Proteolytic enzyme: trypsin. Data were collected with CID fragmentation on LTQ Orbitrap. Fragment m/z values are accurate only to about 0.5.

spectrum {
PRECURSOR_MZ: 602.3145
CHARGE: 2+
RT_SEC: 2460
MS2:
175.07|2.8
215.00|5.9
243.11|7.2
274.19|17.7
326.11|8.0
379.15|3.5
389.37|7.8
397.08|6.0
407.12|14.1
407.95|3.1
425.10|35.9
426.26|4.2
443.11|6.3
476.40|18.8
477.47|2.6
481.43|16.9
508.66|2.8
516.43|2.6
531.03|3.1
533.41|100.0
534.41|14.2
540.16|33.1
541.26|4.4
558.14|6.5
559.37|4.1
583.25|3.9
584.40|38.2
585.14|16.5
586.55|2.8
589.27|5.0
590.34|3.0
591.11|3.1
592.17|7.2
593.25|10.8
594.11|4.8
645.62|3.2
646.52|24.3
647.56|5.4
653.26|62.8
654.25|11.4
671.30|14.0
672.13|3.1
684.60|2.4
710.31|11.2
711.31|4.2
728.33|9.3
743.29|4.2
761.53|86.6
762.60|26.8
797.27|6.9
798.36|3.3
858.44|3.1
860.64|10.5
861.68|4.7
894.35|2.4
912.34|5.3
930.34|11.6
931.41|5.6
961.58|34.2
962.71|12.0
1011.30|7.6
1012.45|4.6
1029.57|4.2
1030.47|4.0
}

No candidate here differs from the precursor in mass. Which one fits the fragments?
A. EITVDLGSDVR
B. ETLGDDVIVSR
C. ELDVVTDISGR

A, which is EITVDLGSDVR. A count of matched b and y ions gives 17 for A, 4 for B and 6 for C.

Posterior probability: 99%
Annotated peaks: y1 (175.07), y2 (274.19), y3 (389.37), y4 (476.40), y5 (533.41), y6 (646.52), y7 (761.53), y8 (860.64), y9 (961.58), y9^2+ (481.43), b6 (671.30), b7 (728.33), b9 (930.34), b10 (1029.57), y5-NH3 (516.43), b7-H2O (710.31), precursor-H2O^2+ (593.25), y4 M+1 (477.47), y5 M+1 (534.41), y6 M+1 (647.56), b6 M+1 (672.13), b7-H2O M+1 (711.31), y7 M+1 (762.60), y8 M+1 (861.68), b9 M+1 (931.41), y9 M+1 (962.71)